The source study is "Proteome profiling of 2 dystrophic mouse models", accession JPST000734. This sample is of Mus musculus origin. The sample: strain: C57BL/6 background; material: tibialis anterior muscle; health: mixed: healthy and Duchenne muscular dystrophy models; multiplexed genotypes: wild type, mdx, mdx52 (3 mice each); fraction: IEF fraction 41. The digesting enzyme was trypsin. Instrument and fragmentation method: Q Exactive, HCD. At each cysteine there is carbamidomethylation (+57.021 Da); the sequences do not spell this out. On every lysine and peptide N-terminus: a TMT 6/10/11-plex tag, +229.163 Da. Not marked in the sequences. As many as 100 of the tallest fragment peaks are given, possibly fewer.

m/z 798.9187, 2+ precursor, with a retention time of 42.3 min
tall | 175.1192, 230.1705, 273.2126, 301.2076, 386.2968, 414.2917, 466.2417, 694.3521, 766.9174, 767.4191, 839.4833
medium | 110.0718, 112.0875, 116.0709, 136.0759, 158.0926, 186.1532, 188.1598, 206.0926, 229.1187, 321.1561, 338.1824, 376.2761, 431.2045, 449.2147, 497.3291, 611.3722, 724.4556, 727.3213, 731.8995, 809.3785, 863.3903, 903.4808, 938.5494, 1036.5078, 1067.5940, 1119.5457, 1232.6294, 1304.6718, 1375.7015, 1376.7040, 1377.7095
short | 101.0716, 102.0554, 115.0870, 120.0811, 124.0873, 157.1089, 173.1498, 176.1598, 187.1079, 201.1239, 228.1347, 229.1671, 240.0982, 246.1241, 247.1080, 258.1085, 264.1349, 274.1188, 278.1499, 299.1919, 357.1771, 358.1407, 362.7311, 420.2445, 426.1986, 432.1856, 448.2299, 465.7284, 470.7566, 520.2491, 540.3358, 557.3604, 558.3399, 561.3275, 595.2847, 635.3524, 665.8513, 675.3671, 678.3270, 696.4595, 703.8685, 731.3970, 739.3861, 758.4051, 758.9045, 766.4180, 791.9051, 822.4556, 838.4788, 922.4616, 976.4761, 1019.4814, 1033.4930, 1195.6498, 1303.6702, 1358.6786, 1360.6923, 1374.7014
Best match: AIM[+15.9949]NLDVEQYR
Estimated confidence: 99%
Backbone bonds with an ion: 10 of 10
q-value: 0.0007
From protein: Glycerol-3-phosphate dehydrogenase, mitochondrial (Gpd2, Q64521)
Location: 125-135
Taxon: Mus musculus
Observed mass: 1595.823 Da
Peak labels:
  101.0716 immonium Q
  102.0554 immonium E
  112.0875 immonium R-NH3
  136.0759 immonium Y
  157.1089 y1-H2O
  158.0926 y1-NH3
  175.1192 y1
  230.1705 cleaved tag
  273.2126 a1
  301.2076 b1
  321.1561 y2-NH3
  338.1824 y2
  357.1771 VEQ internal
  386.2968 a2
  414.2917 b2
  448.2299 y3-H2O
  449.2147 y3-NH3
  466.2417 y3
  497.3291 b3-CH4SO
  561.3275 b3
  595.2847 y4
  611.3722 b4-CH4SO
  675.3671 b4
  694.3521 y5
  724.4556 b5-CH4SO
  766.9174 precursor-CH4SO^2+
  767.4191 precursor-CH4SO^2+ 13C
  809.3785 y6
  839.4833 b6-CH4SO
  903.4808 b6
  922.4616 y7
  938.5494 b7-CH4SO
  1019.4814 y8-NH3
  1036.5078 y8
  1067.5940 b8-CH4SO
  1119.5457 y9-CH4SO
  1195.6498 b9-CH4SO
  1232.6294 y10-CH4SO